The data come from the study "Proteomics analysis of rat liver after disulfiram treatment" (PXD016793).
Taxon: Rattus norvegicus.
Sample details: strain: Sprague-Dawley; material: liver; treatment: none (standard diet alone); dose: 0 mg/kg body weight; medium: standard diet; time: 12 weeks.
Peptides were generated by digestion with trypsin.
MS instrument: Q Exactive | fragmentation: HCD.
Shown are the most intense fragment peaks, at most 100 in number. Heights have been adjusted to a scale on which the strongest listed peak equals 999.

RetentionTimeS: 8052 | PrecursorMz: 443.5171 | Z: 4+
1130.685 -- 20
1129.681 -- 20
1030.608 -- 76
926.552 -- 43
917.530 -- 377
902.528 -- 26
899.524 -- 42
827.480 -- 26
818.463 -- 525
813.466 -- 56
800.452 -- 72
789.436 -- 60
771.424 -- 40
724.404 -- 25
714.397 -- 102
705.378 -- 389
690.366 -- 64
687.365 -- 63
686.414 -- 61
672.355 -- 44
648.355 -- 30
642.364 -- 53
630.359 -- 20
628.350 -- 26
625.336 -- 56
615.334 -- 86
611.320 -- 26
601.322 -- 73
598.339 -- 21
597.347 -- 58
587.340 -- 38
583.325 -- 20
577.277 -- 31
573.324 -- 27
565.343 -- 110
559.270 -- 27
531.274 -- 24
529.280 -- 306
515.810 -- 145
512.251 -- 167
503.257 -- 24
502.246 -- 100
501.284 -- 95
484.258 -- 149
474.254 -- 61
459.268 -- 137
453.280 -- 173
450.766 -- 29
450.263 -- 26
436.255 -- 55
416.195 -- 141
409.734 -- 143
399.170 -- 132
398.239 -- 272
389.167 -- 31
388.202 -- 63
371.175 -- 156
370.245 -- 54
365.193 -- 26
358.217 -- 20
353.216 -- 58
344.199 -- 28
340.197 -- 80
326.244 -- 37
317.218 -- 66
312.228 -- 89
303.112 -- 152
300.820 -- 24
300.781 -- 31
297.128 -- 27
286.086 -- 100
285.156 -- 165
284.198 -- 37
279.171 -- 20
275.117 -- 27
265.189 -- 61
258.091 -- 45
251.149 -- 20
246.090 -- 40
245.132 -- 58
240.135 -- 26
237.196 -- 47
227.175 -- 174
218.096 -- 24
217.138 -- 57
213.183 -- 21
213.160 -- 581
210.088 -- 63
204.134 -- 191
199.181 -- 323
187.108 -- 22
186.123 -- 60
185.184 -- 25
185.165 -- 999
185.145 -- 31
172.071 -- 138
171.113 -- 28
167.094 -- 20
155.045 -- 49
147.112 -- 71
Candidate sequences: {"LLGNMIVIVLGH[Carbamidomethyl]HLGK": 0.35, "LLGNMIVIVLGHH[Carbamidomethyl]LGK": 0.35}
The fragments leave the site open.
Measured neutral mass: 1770.039 Da
Peak labels (top candidate):
147.112,y1
204.134,y2
317.218,y3
648.355,y5
705.378,y6
818.463,y7
409.734,y7^2+
917.530,y8
459.268,y8^2+
1030.608,y9
515.810,y9^2+
1129.681,y10
565.343,y10^2+
227.175,b2
284.198,b3
398.239,b4
529.280,b5
642.364,b6
186.123,y2-H2O
187.108,y2-NH3
512.251,b5-NH3
625.336,b6-NH3
724.404,b7-NH3
199.181,a2
370.245,a4
501.284,a5
285.156,internal-LGN
303.112,internal-GNM
312.228,internal-VIV
326.244,internal-IVI
344.199,internal-MIV
365.193,internal-LGH[Carbamidomethyl]
389.167,internal-GH[Carbamidomethyl]H
416.195,internal-LGNM
1130.685,y10 iso1